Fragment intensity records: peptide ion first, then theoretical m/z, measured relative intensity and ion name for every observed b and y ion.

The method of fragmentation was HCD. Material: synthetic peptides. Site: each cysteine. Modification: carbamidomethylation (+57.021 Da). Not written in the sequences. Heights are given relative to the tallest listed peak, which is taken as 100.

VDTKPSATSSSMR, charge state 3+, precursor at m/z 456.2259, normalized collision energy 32
[175.119, 15%] y1
[215.103, 23%] b2
[240.615, 1%] y4(2+)
[284.131, 2%] y5(2+)
[306.159, 7%] y2
[316.150, 2%] b3
[393.191, 23%] y3
[462.216, 27%] y9(2+)
[480.223, 47%] y4
[526.264, 13%] y10(2+)
[567.255, 62%] y5
[576.788, 5%] y11(2+)
[628.330, 2%] b6
[634.301, 11%] y12(2+)
[668.303, 20%] y6
[699.367, 8%] b7
[739.340, 8%] y7
[800.415, 1%] b8
[826.372, 13%] y8
[923.425, 100%] y9

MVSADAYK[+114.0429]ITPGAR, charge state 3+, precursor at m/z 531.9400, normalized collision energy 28
[175.119, 6%] y1
[200.619, 8%] y4(2+)
[231.116, 38%] b2
[246.156, 2%] y2
[251.143, 3%] y5(2+)
[303.178, 5%] y3
[318.148, 5%] b3
[400.230, 100%] y4
[428.754, 10%] y7(2+)
[501.278, 73%] y5
[510.285, 17%] y8(2+)
[545.804, 9%] y9(2+)
[575.249, 6%] b6
[603.317, 8%] y10(2+)
[614.362, 73%] y6
[638.836, 4%] y11(2+)
[682.352, 48%] y12(2+)
[731.886, 15%] y13(2+)
[738.313, 4%] b7
[856.500, 28%] y7
[980.451, 6%] b8
[1019.563, 15%] y8
[1090.600, 3%] y9
[1205.627, 3%] y10

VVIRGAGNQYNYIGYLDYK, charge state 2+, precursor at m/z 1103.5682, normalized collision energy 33
[147.113, 24%] y1
[199.144, 7%] b2
[310.176, 100%] y2
[425.203, 36%] y3
[448.259, 5%] b9(2+)
[468.329, 10%] b4
[525.351, 2%] b5
[529.791, 6%] b10(2+)
[538.287, 26%] y4
[586.812, 17%] b11(2+)
[596.388, 6%] b6
[653.409, 4%] b7
[668.344, 29%] b12(2+)
[701.350, 12%] y5
[724.886, 3%] b13(2+)
[753.397, 5%] b14(2+)
[758.372, 51%] y6
[767.452, 8%] b8
[871.456, 13%] y7
[895.511, 15%] b9
[948.984, 1%] b17(2+)
[1004.500, 3%] y17(2+)
[1034.519, 6%] y8
[1058.574, 14%] b10
[1148.562, 4%] y9
[1172.617, 24%] b11
[1311.626, 2%] y10
[1335.680, 21%] b12
[1448.765, 20%] b13
[1505.786, 11%] b14
[1668.849, 5%] b15
[1781.933, 3%] b16
[1896.960, 8%] b17

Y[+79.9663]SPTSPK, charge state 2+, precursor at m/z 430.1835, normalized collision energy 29
[147.113, 5%] y1
[244.166, 26%] y2
[265.153, 36%] y5(2+)
[331.069, 5%] b2
[331.198, 16%] y3
[432.245, 5%] y4
[529.298, 100%] y5
[616.330, 13%] y6

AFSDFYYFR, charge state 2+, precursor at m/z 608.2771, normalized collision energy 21
[175.119, 3%] y1
[219.113, 43%] b2
[306.145, 8%] b3
[322.187, 8%] y2
[398.195, 2%] y5(2+)
[421.172, 7%] b4
[485.251, 14%] y3
[499.224, 4%] y7(2+)
[568.240, 5%] b5
[572.759, 10%] y8(2+)
[648.314, 22%] y4
[731.304, 3%] b6
[795.382, 19%] y5
[894.367, 1%] b7
[910.409, 19%] y6
[997.441, 100%] y7
[1144.510, 1%] y8

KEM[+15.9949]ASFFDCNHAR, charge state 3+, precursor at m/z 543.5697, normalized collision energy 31
[175.119, 70%] y1
[192.111, 19%] y3(2+)
[246.156, 42%] y2
[249.133, 13%] y4(2+)
[258.145, 12%] b2
[329.148, 58%] y5(2+)
[383.215, 36%] y3
[386.661, 33%] y6(2+)
[460.196, 36%] y7(2+)
[497.258, 51%] y4
[533.730, 20%] y8(2+)
[563.249, 22%] b5
[577.246, 26%] y9(2+)
[612.764, 22%] y10(2+)
[657.289, 70%] y5
[686.282, 14%] y11(2+)
[710.318, 68%] b6
[750.803, 19%] y12(2+)
[772.315, 100%] y6
[857.386, 9%] b7
[919.384, 42%] y7
[972.413, 22%] b8
[1066.452, 14%] y8
[1153.484, 10%] y9
[1224.521, 6%] y10

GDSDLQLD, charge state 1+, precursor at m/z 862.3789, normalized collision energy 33
[134.045, 26%] y1
[173.056, 6%] b2
[260.088, 8%] b3
[375.115, 58%] b4
[375.187, 28%] y3
[488.199, 100%] b5
[488.271, 13%] y4
[616.257, 58%] b6
[729.341, 32%] b7